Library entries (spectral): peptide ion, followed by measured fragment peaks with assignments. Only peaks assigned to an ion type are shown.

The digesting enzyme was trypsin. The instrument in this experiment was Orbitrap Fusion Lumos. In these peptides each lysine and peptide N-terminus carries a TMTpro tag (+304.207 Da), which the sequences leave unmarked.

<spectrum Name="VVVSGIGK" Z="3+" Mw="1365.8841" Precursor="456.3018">
<MZ>226.163 305.214 376.287 404.282 451.320 475.353 503.350 508.340 602.418 621.426 671.439 678.446 689.450 718.477 728.462 746.471 765.479</MZ>
<RelativeIntensity>1 10 8 49 38 4 79 100 24 4 3 6 13 2 15 37 4</RelativeIntensity>
<ion>"y(1)++" "cleaved tag" "a(1)+" "b(1)+" "y(1)+" "a(2)+" "b(2)+" "y(2)+" "b(3)+" "y(3)+" "b(4)-H2O+" "y(4)+" "b(4)+" "a(5)+" "b(5)-H2O+" "b(5)+" "y(5)+"</ion>
</spectrum>
Confidence: 0.99

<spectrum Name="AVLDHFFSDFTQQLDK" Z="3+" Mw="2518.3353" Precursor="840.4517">
<MZ>110.071 120.080 230.113 257.124 257.140 267.149 285.134 295.143 305.214 350.134 376.251 420.747 451.319 475.318 494.282 566.346 567.815 588.403 602.325 611.331 659.840 668.845 679.429 703.429 742.379 742.880 783.897 784.399 790.461 792.908 807.487 848.425 856.928 857.434 917.536 918.521 935.544 959.566 987.556 1019.573 1036.594 1134.627 1183.664 1298.688 1336.682 1385.723 1386.718 1532.789 1533.804</MZ>
<RelativeIntensity>31 8 3 2 2 3 2 2 7 2 8 100 44 15 39 43 19 12 7 8 10 52 32 92 7 9 13 19 10 5 21 4 4 7 2 10 9 3 7 3 11 3 4 2 4 3 4 2 4</RelativeIntensity>
<ion>"imm. H" "imm. F" "int TQ" "int QQ" "int HF-CO" "int FF-CO" "int HF" "int FF" "cleaved tag" "int FSD" "b(1)+" "b(5)++" "y(1)+" "b(2)+" "b(6)++" "y(2)+" "b(7)++" "b(3)+" "b(8)-H2O++" "b(8)++" "b(9)-H2O++" "b(9)++" "y(3)+" "b(4)+" "b(10)++" "b(10)++ iso1" "b(11)-H2O++" "b(11)-H2O++ iso1" "y(4)-NH3+" "b(11)++" "y(4)+" "b(12)-NH3++" "b(12)++" "b(12)++ iso1" "y(5)-H2O+" "y(5)-NH3+" "y(5)+" "a(6)+" "b(6)+" "y(6)-NH3+" "y(6)+" "b(7)+" "y(7)+" "y(8)+" "b(9)+" "y(9)+" "y(9)+ iso1" "y(10)+" "y(10)+ iso1"</ion>
</spectrum>
Confidence: 0.99

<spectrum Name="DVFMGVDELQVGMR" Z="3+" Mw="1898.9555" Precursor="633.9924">
<MZ>120.080 157.097 175.118 189.069 215.102 217.081 242.150 245.076 272.123 288.137 289.132 306.158 344.144 346.153 358.160 363.180 401.166 403.163 420.241 445.221 462.248 491.314 519.309 573.279 590.306 638.382 648.368 666.377 686.363 703.389 769.425 797.416 814.419 826.444 832.431 854.438 925.510 929.447 930.435 947.458 953.506 1046.526 1068.531 1086.526 1103.547 1197.575 1234.587</MZ>
<RelativeIntensity>15 4 10 5 3 3 4 15 6 1 2 6 2 5 3 27 2 4 31 5 25 9 56 8 32 14 2 100 1 29 5 26 6 2 26 62 2 3 4 62 8 7 8 1 26 6 4</RelativeIntensity>
<ion>"imm. F" "int GV" "y(1)+" "int MG" "int VD" "int DE-CO" "int LQ" "int DE" "int GVD" "int MGV" "y(2)-NH3+" "y(2)+" "int VDE" "y(3)-NH3+" "int DEL" "y(3)+" "int GVDE" "int MGVD" "b(1)+" "y(4)-NH3+" "y(4)+" "a(2)+" "b(2)+" "y(5)-NH3+" "y(5)+" "a(3)+" "b(3)-H2O+" "b(3)+" "y(6)-NH3+" "y(6)+" "a(4)+" "b(4)+" "y(7)-H2O+" "a(5)+" "y(7)+" "b(5)+" "a(6)+" "y(8)-H2O+" "y(8)-NH3+" "y(8)+" "b(6)+" "y(9)+" "b(7)+" "y(10)-NH3+" "y(10)+" "b(8)+" "y(11)+"</ion>
</spectrum>
Confidence: 0.99

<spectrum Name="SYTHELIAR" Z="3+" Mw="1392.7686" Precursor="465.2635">
<MZ>110.071 136.076 175.119 229.129 246.157 267.109 305.214 359.241 369.718 388.207 392.246 397.210 461.732 472.323 518.275 527.313 555.310 583.355 601.366 628.361 638.346 656.356 738.427 839.471 1002.536</MZ>
<RelativeIntensity>83 17 36 9 9 12 23 15 25 17 60 20 22 75 8 13 51 15 100 15 40 63 39 18 17</RelativeIntensity>
<ion>"imm. H" "imm. Y" "y(1)+" "y(2)-NH3+" "y(2)+" "int HE" "cleaved tag" "y(3)+" "y(6)++" "b(4)-H2O++" "b(1)+" "b(4)++" "b(5)++" "y(4)+" "b(6)++" "a(2)+" "b(2)+" "y(5)-H2O+" "y(5)+" "a(3)+" "b(3)-H2O+" "b(3)+" "y(6)+" "y(7)+" "y(8)+"</ion>
</spectrum>
Confidence: 0.99